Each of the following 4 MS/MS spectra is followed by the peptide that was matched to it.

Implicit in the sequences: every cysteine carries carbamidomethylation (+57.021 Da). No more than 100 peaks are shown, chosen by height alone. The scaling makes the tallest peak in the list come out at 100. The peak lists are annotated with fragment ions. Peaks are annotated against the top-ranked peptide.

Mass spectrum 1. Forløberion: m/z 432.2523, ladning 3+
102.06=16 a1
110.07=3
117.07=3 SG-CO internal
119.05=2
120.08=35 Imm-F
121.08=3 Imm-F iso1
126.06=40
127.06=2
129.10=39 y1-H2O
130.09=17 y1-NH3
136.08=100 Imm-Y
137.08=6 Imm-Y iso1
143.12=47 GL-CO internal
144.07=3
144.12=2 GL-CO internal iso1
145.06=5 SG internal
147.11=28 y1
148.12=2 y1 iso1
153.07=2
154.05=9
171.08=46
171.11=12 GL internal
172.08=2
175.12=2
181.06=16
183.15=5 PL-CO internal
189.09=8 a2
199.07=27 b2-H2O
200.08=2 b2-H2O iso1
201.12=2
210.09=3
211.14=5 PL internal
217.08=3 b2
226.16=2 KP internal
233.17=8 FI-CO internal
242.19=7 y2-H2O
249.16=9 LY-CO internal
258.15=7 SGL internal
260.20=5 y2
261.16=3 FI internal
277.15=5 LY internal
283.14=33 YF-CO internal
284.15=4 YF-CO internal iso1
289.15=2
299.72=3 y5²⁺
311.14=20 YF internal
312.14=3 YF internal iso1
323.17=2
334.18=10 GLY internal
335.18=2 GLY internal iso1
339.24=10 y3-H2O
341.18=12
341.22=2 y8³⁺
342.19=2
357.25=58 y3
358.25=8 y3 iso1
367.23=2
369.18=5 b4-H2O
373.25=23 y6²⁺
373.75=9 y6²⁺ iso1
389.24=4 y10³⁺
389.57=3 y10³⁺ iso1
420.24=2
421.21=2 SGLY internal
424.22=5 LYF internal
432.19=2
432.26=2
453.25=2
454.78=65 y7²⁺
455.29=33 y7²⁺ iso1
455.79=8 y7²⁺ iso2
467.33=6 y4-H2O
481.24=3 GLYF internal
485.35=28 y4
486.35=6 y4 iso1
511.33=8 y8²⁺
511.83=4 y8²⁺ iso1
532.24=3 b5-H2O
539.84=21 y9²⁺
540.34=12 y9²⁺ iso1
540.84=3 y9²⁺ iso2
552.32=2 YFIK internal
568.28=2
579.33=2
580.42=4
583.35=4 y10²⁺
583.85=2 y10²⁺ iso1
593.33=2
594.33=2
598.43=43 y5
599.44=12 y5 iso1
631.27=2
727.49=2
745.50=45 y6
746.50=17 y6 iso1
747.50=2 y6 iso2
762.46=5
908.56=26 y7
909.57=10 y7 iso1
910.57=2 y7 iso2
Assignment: Q(+0.98)SGLYFIKPLK
Match confidence: 99%

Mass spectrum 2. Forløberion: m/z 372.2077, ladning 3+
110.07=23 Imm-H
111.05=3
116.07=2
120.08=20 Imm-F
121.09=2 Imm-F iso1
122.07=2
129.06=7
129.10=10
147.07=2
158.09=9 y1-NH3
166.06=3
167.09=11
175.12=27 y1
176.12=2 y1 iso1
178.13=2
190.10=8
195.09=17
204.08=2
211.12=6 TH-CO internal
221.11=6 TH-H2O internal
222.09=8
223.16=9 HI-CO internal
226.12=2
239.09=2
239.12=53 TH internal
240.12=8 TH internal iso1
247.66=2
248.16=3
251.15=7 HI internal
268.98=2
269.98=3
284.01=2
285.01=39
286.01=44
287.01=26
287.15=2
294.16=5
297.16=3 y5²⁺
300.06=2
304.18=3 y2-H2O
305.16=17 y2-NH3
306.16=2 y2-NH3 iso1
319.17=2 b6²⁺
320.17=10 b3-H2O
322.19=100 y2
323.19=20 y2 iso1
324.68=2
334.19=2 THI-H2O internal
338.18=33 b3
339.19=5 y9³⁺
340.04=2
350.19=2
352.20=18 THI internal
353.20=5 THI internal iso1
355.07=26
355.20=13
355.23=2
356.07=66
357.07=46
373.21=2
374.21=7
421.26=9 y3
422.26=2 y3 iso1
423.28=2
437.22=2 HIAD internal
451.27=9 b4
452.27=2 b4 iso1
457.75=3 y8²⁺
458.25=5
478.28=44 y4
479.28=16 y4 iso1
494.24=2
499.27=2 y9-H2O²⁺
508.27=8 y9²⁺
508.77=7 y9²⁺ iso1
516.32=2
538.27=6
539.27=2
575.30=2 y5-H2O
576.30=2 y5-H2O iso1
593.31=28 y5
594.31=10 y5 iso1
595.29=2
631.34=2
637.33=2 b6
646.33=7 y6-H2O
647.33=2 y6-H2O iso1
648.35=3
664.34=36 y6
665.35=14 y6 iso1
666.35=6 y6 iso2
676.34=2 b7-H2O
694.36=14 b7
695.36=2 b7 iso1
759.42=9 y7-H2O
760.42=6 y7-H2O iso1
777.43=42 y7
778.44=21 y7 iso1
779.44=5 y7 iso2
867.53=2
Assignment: VTHIADGVFR
Match confidence: 99%

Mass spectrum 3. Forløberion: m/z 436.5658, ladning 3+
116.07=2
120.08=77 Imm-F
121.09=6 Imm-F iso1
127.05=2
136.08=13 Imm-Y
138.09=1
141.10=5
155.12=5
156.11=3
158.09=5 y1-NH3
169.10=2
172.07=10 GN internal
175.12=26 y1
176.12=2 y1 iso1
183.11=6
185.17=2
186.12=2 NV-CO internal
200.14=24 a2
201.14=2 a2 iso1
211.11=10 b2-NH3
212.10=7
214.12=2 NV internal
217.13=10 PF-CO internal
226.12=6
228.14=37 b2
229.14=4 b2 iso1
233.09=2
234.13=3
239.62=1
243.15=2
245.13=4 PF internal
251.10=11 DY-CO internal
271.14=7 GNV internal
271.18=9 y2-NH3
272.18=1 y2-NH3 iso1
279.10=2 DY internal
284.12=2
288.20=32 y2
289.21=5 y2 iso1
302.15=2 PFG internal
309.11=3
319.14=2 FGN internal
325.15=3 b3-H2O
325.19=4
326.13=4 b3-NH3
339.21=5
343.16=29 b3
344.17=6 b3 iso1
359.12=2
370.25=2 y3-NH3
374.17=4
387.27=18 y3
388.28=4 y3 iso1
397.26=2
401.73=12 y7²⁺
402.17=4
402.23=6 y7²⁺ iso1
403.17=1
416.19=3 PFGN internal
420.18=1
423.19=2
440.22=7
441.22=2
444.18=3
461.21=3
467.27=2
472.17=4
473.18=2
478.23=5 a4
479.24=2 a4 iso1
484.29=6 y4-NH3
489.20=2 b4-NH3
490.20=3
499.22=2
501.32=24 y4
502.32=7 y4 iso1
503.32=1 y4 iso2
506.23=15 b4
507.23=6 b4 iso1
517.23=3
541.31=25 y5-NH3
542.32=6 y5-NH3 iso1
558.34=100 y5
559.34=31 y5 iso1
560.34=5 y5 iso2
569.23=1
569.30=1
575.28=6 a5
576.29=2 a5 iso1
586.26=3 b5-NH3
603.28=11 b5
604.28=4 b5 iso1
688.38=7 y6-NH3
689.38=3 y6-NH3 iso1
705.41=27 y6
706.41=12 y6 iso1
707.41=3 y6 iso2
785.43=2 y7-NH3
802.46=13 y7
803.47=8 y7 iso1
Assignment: NLDYPFGNVLR
Match confidence: 99%

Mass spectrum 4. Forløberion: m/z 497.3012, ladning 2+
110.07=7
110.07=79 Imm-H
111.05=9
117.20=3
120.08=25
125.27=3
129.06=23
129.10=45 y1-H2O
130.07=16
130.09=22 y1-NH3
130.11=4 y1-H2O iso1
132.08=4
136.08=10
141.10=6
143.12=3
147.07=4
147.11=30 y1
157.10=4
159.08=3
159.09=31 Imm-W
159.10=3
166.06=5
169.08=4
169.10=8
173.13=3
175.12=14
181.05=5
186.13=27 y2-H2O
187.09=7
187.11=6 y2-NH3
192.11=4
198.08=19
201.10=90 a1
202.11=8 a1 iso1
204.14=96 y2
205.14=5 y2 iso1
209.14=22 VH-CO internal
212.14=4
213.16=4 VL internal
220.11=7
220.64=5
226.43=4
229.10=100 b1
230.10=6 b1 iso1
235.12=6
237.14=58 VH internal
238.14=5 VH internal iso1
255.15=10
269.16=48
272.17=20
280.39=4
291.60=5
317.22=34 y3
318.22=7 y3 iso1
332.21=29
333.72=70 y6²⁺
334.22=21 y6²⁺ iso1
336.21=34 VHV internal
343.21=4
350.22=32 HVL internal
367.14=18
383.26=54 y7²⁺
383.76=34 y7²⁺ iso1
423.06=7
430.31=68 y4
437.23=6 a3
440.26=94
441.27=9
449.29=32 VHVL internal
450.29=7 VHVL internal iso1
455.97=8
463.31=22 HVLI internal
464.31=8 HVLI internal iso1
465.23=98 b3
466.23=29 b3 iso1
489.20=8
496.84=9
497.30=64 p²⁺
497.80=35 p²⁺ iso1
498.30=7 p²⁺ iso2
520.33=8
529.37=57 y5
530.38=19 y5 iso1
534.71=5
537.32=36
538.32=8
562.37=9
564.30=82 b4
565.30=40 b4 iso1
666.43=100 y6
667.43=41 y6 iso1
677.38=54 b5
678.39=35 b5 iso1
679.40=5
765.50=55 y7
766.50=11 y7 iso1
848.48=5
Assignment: (+42.01)-WVHVLIGK
Match confidence: 99%

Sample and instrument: Sample organism: Homo sapiens. Cleavage enzyme: trypsin. Dissociation method: HCD.